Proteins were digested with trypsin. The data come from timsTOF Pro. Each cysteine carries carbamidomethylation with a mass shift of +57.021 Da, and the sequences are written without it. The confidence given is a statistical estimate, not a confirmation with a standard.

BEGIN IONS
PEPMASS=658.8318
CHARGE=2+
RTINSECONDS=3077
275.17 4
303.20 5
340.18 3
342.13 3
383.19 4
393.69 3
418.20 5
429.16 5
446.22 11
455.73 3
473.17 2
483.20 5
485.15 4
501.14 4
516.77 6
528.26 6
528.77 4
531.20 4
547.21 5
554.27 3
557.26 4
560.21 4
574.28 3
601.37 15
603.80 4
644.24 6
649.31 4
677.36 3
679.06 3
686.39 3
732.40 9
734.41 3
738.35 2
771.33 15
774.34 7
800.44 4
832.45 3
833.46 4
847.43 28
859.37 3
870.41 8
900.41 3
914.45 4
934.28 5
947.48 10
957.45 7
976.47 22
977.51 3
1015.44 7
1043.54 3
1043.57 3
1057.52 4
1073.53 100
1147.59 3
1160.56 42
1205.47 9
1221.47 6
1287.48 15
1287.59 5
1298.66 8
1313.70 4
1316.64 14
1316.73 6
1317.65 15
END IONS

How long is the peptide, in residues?
Length: 13 residues.

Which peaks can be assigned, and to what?
y3 +VGK = 303.20 | y6 +GQL = 601.37 | y7 +M = 732.40 | y8 +D = 847.43 | y9 +E = 976.47 | y10 +P = 1073.53 | y11 +S = 1160.56 | y10-H2O(2+) = 528.26 | p = 1316.64 | int. PED = 342.13 | int. SPED = 429.16 | int. PEDM = 473.17 | p iso1 = 1317.65

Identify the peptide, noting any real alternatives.
GVSPEDMGQLVGK (0.99)

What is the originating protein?
Ice-structuring protein (GSONMT00074056001, A0A060VSB7, Oncorhynchus mykiss), residues 232 to 244 (shared; other genes: 2).

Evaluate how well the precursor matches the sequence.
By calculation the m/z is 658.8294, which means an error of +3.7 ppm.